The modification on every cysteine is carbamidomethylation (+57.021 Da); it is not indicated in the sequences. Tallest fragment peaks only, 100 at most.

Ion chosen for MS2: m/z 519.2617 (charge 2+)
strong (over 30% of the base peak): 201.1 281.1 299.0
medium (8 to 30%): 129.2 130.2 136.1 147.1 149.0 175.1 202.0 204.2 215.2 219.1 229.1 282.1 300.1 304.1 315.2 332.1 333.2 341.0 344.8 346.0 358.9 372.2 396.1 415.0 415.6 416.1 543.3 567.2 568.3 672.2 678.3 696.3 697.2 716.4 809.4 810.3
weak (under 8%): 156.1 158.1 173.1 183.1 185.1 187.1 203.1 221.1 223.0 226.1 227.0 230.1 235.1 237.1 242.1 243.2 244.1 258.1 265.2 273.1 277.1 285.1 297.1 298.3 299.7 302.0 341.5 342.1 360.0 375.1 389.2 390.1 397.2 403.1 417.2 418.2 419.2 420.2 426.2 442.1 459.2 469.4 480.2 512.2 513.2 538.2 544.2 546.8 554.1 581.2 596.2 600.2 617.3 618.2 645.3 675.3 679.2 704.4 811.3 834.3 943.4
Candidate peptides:
* DILESFEGK | almost certain
Chemical formula: C46H72N10O17
Theoretical neutral mass: 1036.5077 Da
Error: +1.1 ppm
Backbone bonds with an ion: 7 of 8
Source protein: Uncharacterized protein (Tery_3349, Q10Z73)
Position in protein: 103-111
Taxon: Trichodesmium erythraeum
Observed mass: 1036.509 Da
Fragment annotation:
- y1 +K, 147.1
- y2 +G, 204.2
- y3 +E, 333.2
- y4 +F, 480.2
- y5 +S, 567.2
- y6 +E, 696.3
- y7 +L, 809.4
- b2 +DI, 229.1
- b7, 834.3
- y2-NH3, 187.1
- y3-H2O, 315.2
- y6-H2O, 678.3
- a2, 201.1
- y7 isotope, 810.3

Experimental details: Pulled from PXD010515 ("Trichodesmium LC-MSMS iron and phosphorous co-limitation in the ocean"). The sample was obtained from Trichodesmium erythraeum IMS101. Sample details: strain: IMS101. Proteolytic enzyme: trypsin. The instrument was Orbitrap Fusion. Fragment tolerance: 0.5 m/z.